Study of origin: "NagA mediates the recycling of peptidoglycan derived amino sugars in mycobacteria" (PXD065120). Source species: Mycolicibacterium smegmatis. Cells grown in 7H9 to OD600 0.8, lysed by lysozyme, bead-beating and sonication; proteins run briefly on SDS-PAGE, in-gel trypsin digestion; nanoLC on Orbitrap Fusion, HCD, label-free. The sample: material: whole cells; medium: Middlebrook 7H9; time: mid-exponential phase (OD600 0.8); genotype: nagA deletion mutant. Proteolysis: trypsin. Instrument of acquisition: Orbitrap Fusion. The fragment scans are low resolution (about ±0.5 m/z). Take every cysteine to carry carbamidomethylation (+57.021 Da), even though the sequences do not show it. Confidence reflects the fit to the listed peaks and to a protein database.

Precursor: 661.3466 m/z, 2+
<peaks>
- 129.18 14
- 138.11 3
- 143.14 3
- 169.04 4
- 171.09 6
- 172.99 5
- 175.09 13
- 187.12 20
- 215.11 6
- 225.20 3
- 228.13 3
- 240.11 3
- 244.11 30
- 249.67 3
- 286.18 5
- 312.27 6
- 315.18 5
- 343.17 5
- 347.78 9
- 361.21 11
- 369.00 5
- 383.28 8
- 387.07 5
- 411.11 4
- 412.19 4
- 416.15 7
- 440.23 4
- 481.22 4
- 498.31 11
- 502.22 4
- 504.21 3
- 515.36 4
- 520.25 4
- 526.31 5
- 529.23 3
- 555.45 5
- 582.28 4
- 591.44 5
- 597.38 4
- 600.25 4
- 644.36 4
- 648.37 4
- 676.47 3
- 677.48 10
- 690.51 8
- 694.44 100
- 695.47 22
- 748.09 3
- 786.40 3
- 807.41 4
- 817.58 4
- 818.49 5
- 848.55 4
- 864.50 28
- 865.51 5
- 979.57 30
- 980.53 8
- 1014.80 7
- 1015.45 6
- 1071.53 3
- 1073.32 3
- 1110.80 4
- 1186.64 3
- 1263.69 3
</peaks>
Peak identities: 175.09 (y1 +R) | 361.21 (y3 +SV) | 498.31 (y4 +H) | 597.38 (y5 +V) | 694.44 (y6 +P) | 347.78 (y6^2) | 864.50 (y8 +GI) | 979.57 (y9 +D) | 129.18 (b2 +GA) | 244.11 (b3 +D) | 515.36 (b6 +VDG) | 676.47 (y6-H2O) | 677.48 (y6-NH3) | 440.23 (b5-H2O) | 315.18 (a4) | 695.47 (y6 isotope) | 865.51 (y8 isotope) | 980.53 (y9 isotope)
Candidate peptides:
* GADVDGIPVHSVR	99%
Modifications: none
Monoisotopic mass: 1320.6786 Da
Matched intensity: 59%
Backbone bonds with an ion: 10 of 12
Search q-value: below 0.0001
From protein: 4-hydroxy-tetrahydrodipicolinate reductase (dapB, A0QVR3)
Taxon: Mycolicibacterium smegmatis